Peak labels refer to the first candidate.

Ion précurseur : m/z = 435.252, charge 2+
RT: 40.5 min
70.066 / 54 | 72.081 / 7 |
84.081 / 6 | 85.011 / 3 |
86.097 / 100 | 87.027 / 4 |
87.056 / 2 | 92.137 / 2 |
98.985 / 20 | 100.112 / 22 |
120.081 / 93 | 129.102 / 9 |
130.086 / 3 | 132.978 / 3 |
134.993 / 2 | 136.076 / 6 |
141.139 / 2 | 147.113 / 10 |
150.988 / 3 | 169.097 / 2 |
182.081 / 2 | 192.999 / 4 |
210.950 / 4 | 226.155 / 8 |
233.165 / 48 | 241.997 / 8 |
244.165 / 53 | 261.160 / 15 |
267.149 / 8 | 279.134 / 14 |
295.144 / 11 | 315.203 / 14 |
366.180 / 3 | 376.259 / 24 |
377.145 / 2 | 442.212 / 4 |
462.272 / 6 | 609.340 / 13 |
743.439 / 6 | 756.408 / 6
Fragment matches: {"immonium P": 70.07, "immonium K-NH3": 84.08, "immonium L/I": 86.10, "immonium F": 120.08, "y1-H2O": 129.10, "y1-NH3": 130.09, "y1": 147.11, "int. AP": 169.10, "y2-H2O": 226.16, "a2": 233.17, "y2": 244.17, "b2": 261.16, "int. FF-CO": 267.15, "int. FF": 295.14, "y3": 315.20, "int. FFA": 366.18, "int. FFF": 442.21, "y4": 462.27, "y5": 609.34, "y6": 756.41}
Best candidate: LFFFAPK
Match confidence: 0.99
Other candidates: none found
Modifications: none | Elemental formula: C47H64N8O8 | Calculated monoisotopic mass: 868.4847 Da | Protein match: Cytidylate kinase (cmk_5, C7G7C3) | Residues whose order the peaks leave open: none

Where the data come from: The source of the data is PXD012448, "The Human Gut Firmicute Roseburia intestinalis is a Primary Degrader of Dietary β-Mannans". Species sampled: Roseburia intestinalis L1-82. The proteins underwent trypsin digestion. The instrument in this experiment was Q Exactive; ions were fragmented by HCD.